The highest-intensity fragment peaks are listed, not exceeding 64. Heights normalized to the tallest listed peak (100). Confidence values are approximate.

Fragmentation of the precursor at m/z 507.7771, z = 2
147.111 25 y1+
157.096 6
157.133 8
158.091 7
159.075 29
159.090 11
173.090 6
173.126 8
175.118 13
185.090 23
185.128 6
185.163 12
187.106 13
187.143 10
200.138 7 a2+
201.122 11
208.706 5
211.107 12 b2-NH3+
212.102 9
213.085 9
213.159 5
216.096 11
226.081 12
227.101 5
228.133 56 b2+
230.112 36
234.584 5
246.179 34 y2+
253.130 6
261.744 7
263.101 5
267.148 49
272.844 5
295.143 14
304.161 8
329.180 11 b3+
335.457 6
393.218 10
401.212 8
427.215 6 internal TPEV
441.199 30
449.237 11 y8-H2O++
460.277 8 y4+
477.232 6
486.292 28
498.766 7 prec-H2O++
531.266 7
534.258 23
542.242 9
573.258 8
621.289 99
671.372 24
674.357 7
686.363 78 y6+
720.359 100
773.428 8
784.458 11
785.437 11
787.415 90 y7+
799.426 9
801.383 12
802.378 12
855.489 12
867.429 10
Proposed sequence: VQTPEVDVK (strong)
Error: +0.3 ppm; Cleavages seen: 5 of 8; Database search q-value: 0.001; Protein: Neuroblast differentiation-associated protein AHNAK (AHNAK, Q09666); Neutral mass: 1013.540 Da; Order taken from the database: V1-Q2, P4-E5, V6-D7

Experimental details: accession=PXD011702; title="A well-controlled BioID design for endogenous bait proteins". The sample derives from Homo sapiens. The study develops a BioID proximity-labelling design for endogenous p53 in which a T2A-BirA* module is knocked into the TP53 locus and a base editor converts T2A cleavage into a p53-BirA* fusion, giving isogenic control and bait populations. Endogenous-design samples are compared with forced overexpression of p53-BirA* and parental controls by label-free quantification after doxorubicin treatment, in biological triplicate. Sample details: strain: HCT116; material: cells; treatment: doxorubicin and biotin; dose: doxorubicin 1 µM; biotin 50 µM; time: 24 h; medium: McCoy's 5A with dialyzed FBS; extract: streptavidin enrichment of biotinylated proteins. Digestion protease: trypsin. MS used: Q Exactive. Charge deconvolution was applied to those fragments whose charge was readable.